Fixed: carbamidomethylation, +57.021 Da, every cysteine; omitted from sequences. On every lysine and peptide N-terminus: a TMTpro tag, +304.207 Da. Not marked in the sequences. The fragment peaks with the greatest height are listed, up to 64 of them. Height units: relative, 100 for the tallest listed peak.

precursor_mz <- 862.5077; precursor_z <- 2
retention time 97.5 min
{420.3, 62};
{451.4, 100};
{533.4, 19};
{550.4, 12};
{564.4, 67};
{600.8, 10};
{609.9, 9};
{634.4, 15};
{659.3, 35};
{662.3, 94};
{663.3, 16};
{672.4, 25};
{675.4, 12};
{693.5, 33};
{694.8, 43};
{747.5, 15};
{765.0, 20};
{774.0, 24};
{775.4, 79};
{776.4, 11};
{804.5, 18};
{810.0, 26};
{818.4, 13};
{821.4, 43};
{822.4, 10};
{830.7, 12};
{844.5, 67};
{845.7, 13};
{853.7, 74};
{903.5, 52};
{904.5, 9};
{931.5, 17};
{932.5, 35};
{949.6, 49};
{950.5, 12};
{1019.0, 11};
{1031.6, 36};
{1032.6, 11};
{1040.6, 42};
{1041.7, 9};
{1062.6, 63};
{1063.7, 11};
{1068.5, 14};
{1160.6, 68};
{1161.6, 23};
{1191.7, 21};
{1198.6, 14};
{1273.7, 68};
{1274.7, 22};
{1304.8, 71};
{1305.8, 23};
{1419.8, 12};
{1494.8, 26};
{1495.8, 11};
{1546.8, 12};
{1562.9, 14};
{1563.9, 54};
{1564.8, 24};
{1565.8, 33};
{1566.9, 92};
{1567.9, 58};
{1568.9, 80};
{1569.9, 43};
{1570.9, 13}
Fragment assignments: y1 451.4; y2 564.4; y3 693.5; y4 821.4; y5 949.6; y6 1062.6; y7 1191.7; y8 1304.8; b1 420.3; b2 533.4; b3 662.3; b4 775.4; b5 903.5; b6 1031.6; b7 1160.6; b8 1273.7; y3-H2O 675.4; y4-NH3 804.5; y5-H2O 931.5; a3 634.4; prec-H2O++ 853.7; b3 isotope 663.3; b4 isotope 776.4; y4 isotope 822.4; b5 isotope 904.5; y5 isotope 950.5; b6 isotope 1032.6; y6 isotope 1063.7; b7 isotope 1161.6; b8 isotope 1274.7; y8 isotope 1305.8
Potential peptides:
1) DLEIQQELK (0.99)
Mods: only the fixed ones; Elemental formula: C64[13C]14H132N14[15N]4O24; Monoisotopic mass: 1723.0013 Da; Matched intensity: 57%; Backbone bonds with an ion: 8 of 8; Organism: Homo sapiens; Precursor neutral mass: 1723.001 Da; Order not fixed by the main ion series: none

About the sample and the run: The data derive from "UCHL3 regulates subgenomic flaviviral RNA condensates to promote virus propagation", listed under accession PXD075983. Material from Homo sapiens was analysed. Biotin-labelled proteins captured on streptavidin magnetic beads, eluted by boiling, digested, TMT labelled, peptides fractionated; LC-MS/MS on Q Exactive Orbitrap. The enzyme used for digestion was trypsin. Instrument: Q Exactive HF, CID. Fragments were measured at unit resolution, so match them within 0.5 m/z.